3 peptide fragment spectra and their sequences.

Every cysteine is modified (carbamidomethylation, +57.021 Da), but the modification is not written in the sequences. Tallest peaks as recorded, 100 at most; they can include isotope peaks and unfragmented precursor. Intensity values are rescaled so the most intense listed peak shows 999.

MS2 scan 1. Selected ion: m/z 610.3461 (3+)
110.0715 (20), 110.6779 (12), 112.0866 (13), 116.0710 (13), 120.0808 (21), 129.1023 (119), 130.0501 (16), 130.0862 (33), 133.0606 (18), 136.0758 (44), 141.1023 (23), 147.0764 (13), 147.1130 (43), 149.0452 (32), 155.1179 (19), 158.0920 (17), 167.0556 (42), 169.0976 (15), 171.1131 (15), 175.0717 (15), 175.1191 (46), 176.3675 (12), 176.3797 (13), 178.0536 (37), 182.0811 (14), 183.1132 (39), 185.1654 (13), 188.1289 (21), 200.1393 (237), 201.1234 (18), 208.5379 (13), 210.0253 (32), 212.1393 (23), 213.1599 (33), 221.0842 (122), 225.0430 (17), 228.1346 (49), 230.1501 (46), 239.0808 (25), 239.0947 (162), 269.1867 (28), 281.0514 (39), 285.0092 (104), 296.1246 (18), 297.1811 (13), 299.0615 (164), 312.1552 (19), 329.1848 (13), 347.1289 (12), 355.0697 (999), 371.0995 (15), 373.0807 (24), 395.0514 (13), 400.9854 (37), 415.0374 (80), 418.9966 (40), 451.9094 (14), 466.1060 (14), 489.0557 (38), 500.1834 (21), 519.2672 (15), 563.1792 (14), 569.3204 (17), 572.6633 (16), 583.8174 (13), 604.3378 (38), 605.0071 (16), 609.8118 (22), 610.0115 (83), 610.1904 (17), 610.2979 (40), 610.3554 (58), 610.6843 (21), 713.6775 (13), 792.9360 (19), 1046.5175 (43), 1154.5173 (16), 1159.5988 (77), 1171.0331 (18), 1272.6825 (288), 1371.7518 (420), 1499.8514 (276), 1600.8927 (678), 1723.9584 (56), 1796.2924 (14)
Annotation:
ion	m/z
y1 +R	175.1191
y4 +IAC	519.2672
y9	1046.5175
y10 +I	1159.5988
y11 +L	1272.6825
y12 +V	1371.7518
y13 +K	1499.8514
y14 +T	1600.8927
b2 +NI	228.1346
b3 +T	329.1848
y1-NH3	158.0920
b3-NH3	312.1552
a2	200.1393
precursor-NH3^3	604.3378
precursor^3	610.0115
VL-CO internal	185.1654
TK-H2O internal	212.1393
VL internal	213.1599
TK internal	230.1501
imm R-NH3	112.0866
Possible identities: {"NITKVLIANRGEIACR picked at isotope +1": "99%"}
Modifications: only the fixed ones
Taxon: Homo sapiens

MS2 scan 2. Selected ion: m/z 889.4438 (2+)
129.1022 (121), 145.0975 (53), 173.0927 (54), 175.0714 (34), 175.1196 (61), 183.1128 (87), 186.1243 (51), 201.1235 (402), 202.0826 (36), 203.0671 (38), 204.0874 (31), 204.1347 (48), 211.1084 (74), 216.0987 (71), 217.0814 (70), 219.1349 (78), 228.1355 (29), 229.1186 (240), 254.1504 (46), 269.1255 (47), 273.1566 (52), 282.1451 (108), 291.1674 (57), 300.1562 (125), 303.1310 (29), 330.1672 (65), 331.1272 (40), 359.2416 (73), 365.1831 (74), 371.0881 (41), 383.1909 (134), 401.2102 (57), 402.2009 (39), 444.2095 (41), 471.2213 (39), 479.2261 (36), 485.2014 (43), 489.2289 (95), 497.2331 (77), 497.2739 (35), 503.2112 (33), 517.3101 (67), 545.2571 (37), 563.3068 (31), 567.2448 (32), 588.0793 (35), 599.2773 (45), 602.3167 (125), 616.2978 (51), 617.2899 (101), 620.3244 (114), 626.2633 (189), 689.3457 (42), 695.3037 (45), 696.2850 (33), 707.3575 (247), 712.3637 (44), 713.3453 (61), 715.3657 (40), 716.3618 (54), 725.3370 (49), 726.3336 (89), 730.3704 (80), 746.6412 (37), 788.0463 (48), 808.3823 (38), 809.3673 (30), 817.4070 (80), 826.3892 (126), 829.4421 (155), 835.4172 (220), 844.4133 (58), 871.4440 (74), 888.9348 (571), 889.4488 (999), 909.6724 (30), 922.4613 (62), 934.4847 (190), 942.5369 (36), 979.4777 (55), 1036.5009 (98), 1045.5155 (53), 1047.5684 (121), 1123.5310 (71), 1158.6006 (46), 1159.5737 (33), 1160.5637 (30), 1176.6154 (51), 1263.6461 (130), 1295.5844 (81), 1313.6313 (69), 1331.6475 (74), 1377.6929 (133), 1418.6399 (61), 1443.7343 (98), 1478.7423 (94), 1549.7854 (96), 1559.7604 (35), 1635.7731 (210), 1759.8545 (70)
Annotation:
ion	m/z
y2 +IS	219.1349
y5 +KSE	563.3068
y6 +G	620.3244
y7 +S	707.3575
y8 +Q	835.4172
y9 +V	934.4847
y10 +L	1047.5684
y11 +E	1176.6154
y12 +S	1263.6461
y13 +N	1377.6929
y13^2	689.3457
y14 +T	1478.7423
y15 +A	1549.7854
b2 +EV	229.1186
b3 +A	300.1562
b4 +T	401.2102
b8	844.4133
b15	1559.7604
y3-H2O	330.1672
y6-H2O	602.3167
y8-H2O	817.4070
y11-H2O	1158.6006
y11-NH3	1159.5737
b2-H2O	211.1084
b3-H2O	282.1451
b4-H2O	383.1909
b5-H2O	497.2331
b8-H2O	826.3892
a2	201.1235
precursor^2	889.4488
AT-CO internal	145.0975
AT internal	173.0927
GK internal	186.1243
NS internal	202.0826
TN internal	216.0987
SE internal	217.0814
VQ internal	228.1355
SGK internal	273.1566
TNS internal	303.1310
NSE internal	331.1272
GKSE internal	402.2009
NSEL internal	444.2095
Possible identities: {"EVATNSELVQSGKSEIS": "99%"}
Modifications: none
Specificity: one end was not made by the enzyme

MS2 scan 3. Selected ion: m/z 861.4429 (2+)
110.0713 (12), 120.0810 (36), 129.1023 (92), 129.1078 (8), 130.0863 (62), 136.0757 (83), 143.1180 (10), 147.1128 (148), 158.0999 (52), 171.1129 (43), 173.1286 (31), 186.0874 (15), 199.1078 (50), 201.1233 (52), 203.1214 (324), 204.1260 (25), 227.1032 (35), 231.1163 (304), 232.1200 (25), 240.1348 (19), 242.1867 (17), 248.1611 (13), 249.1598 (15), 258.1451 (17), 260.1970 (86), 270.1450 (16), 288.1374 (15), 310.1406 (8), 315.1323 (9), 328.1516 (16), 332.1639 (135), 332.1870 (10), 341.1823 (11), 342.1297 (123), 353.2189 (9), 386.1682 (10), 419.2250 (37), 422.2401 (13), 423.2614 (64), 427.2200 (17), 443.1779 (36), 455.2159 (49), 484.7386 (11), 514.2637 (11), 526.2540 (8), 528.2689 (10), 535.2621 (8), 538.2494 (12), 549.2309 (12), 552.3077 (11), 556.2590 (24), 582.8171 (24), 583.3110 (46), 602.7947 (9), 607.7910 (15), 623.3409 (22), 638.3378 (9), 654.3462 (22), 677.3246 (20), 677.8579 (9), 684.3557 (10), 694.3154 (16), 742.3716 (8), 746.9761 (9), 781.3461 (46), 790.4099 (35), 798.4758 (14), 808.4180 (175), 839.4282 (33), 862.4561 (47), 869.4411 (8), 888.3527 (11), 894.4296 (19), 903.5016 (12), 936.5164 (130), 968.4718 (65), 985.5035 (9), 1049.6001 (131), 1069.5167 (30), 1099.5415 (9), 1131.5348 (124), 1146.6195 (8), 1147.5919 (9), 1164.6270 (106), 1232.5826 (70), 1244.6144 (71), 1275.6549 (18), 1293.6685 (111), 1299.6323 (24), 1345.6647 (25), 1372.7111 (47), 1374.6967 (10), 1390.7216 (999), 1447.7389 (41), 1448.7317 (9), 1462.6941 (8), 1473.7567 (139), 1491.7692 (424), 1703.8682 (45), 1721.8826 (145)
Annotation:
ion	m/z
y1 +K	147.1128
y2 +I	260.1970
y3 +Y	423.2614
y4 +E	552.3077
y5 +A	623.3409
y7 +AN	808.4180
y8 +K	936.5164
y9 +L	1049.6001
y10 +D	1164.6270
y10^2	582.8171
y11 +E	1293.6685
y12 +P	1390.7216
y13 +T	1491.7692
b2 +MV	231.1163
b3 +T	332.1639
b9	985.5035
b10 +N	1099.5415
b12 +AE	1299.6323
b13 +Y	1462.6941
y1-H2O	129.1023
y1-NH3	130.0863
y2-H2O	242.1867
y7-H2O	790.4099
y10-H2O	1146.6195
y10-NH3	1147.5919
y11-H2O	1275.6549
y11-H2O^2	638.3378
y12-H2O	1372.7111
y13-H2O	1473.7567
b9-NH3	968.4718
b9-NH3^2	484.7386
a2	203.1214
precursor	1721.8826
TP-CO internal	171.1129
VT-CO internal	173.1286
AN internal	186.0874
TP internal	199.1078
VT internal	201.1233
PE internal	227.1032
TPE-H2O internal	310.1406
NAE internal	315.1323
TPE internal	328.1516
PED internal	342.1297
ANAE internal	386.1682
VTPE internal	427.2200
TPED internal	443.1779
PEDL internal	455.2159
PEDLK internal	583.3110
PEDLKA internal	654.3462
imm Y	136.0757
a2 isotope	204.1260
b2 isotope	232.1200
Possible identities: {"MVTPEDLKANAEYIK": "99%"}
Modifications: none
Specificity: one end was not made by the enzyme

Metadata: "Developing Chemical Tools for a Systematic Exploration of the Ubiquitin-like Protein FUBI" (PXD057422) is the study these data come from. The biological source of the sample is Homo sapiens. Digestion: trypsin. The instrument in this experiment was Orbitrap Exploris 480. Peaks come from MaxQuant's processed lists, in which most multiply charged fragments are given as 1+.